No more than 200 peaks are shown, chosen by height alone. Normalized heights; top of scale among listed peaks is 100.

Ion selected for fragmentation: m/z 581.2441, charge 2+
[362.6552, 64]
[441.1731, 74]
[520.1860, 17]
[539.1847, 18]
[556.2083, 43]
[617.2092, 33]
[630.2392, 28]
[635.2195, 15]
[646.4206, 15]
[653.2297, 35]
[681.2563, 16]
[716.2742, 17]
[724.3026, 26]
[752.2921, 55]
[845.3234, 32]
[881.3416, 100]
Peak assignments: 539.1847: b4 | 653.2297: b5 | 752.2921: b6 | 881.3416: b7 | 635.2195: b5-18 | 724.3026: a6
Leading candidate: AEQWNVEVY with an aluminium ion in place of three protons (+23.958 Da); the site is not settled [0.90]

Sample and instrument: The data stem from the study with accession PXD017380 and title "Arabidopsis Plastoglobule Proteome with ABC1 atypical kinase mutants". Taxon: Arabidopsis thaliana. Sample conditions: strain: Col-0; time: 2.5 weeks growth; medium: soil, 16 hour photoperiod. Digestion was done with trypsin. Source instrument: Q Exactive.